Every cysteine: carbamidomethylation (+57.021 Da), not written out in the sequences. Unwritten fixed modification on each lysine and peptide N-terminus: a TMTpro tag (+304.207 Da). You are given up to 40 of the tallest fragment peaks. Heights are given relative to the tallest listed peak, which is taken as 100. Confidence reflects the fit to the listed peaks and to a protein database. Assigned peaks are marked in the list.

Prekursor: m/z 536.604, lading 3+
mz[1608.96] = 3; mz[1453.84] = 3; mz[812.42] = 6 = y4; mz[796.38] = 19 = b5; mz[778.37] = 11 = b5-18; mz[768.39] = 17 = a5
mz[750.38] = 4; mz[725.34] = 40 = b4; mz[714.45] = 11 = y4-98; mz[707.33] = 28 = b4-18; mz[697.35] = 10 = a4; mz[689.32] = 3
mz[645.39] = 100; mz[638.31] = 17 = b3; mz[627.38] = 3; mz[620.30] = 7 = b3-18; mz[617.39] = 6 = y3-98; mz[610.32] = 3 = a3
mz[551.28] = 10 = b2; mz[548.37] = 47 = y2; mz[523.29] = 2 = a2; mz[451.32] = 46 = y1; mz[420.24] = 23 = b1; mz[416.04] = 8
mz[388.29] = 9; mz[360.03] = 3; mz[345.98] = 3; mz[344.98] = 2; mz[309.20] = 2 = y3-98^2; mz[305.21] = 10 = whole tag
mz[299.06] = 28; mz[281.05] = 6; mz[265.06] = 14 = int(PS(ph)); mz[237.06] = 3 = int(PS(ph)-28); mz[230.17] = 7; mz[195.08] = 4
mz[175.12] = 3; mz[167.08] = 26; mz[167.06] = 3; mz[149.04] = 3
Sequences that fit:
  DMSSAPS(ph)PK (confidence 99%)
Elemental formula: C53[13C]14H113N12[15N]4O24PS; Theoretical neutral mass: 1606.7923 Da; Explained intensity: 60%; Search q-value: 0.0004; Protein's organism: Mus musculus; Observed mass: 1606.790 Da; Residues the ladder does not order: P6-S7

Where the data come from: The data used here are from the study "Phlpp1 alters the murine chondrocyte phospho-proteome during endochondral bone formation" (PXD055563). The analysed material came from Mus musculus. The sample: material: chondrocytes; extract: phosphopeptide enriched (Fe-NTA); fraction: 07. Protease used: trypsin. The experiment used Orbitrap Fusion Lumos as its mass spectrometer.